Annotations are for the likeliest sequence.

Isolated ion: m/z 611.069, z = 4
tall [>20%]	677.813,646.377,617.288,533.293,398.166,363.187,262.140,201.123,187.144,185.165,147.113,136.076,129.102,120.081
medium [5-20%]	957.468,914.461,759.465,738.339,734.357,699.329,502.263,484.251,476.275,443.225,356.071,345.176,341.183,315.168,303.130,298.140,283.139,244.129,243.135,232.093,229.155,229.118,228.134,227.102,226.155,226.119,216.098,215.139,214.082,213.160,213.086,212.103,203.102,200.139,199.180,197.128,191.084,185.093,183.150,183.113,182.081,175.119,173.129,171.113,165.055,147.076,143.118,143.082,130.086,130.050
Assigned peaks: y1 147.113 | y2 262.140 | y3 363.187 | y4 476.275 | y5 533.293 | y6 646.377 | y7 759.465 | b3 232.093 | b4 303.130 | b6 502.263 | b7 617.288 | b10 957.468 | b14^2 677.813 | b15^2 734.357 | y1-H2O 129.102 | y1-NH3 130.086 | y2-H2O 244.129 | y3-H2O 345.176 | b3-H2O 214.082 | b6-H2O 484.251 | a2 147.076 | internal-LG-CO 143.118 | internal-LG 171.113 | internal-DP-CO 185.093 | internal-TL-CO 187.144 | internal-TL-H2O 197.128 | internal-AK 200.139 | internal-DL-CO 201.123 | internal-PN 212.103 | internal-DP 213.086 | internal-TL 215.139 | internal-NT 216.098 | internal-PK 226.155 | internal-LN 228.134 | internal-DL 229.118 | internal-PNA 283.139 | internal-KAD 315.168 | internal-DPK 341.183 | internal-DPNA 398.166
Hits:
  SSGAKADPKDPNADLNTLLGITDK 99%
Theoretical neutral mass: 2440.2445 Da
Explained intensity: 73%
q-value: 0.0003
Neutral mass: 2440.247 Da
Order not shown by the fragments: S1-G3, K5-A6, P8-D10, P11-D14, N16-T17

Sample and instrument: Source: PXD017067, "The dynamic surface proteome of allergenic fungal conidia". Live conidia washed in ammonium bicarbonate, shaved with trypsin for 5 min, filtered and dried; secreted proteins purified by C4 SPE and digested. Nano-RSLC C18 reversed-phase, Q Exactive Plus/HF, positive mode, Top10 DDA with HCD. Sample conditions: organism: Alternaria alternata; material: resting conidia. Protease: trypsin.